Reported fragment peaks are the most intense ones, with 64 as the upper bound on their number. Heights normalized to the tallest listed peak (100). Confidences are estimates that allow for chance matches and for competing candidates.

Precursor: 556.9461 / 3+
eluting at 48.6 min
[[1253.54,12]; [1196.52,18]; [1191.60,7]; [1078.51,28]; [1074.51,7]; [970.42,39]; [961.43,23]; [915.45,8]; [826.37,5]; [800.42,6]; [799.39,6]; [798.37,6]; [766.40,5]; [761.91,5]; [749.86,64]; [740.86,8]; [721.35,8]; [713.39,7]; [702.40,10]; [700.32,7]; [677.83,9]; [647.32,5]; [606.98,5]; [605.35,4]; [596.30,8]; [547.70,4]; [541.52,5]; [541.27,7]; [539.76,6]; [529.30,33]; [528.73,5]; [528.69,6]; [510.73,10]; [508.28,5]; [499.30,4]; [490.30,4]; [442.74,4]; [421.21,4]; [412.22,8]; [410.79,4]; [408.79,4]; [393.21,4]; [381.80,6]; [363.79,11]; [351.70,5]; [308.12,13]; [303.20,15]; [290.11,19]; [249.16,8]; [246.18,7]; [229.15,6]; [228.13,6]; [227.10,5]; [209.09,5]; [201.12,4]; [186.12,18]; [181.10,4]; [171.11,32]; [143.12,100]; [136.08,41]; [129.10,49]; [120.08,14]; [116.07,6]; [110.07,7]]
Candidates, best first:
* AVGSYIYDRDPEGKV, probability 99%
Modified residues: none
Elemental formula: C74H113N19O25
Explained intensity: 58%
Species: Homo sapiens
Observed mass: 1667.816 Da
Order not shown by the fragments: R9-D10, P11-E12, K14-V15
Ions assigned: 136.08: Imm-Y | 143.12: a2 | 171.11: b2 | 186.12: internal-GK | 209.09: internal-PE-H2O | 227.10: internal-PE | 228.13: b3 | 229.15: y2-NH3 | 246.18: y2 | 290.11: internal-GSY-H2O | 303.20: y3 | 308.12: internal-GSY | 412.22: internal-PEGK | 421.21: internal-GSYI | 529.30: y5 | 539.76: y9++ | 596.30: y10++ | 677.83: y11++ | 721.35: y12++ | 740.86: y13-H2O++ | 749.86: y13++ | 799.39: y14++ | 800.42: y7 | 915.45: y8 | 1078.51: y9 | 1191.60: y10

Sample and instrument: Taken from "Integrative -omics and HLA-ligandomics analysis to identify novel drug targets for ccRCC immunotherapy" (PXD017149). Sample from Homo sapiens. Prep note: protease digestion skipped. Fragmentation: HCD; instrument: LTQ Orbitrap.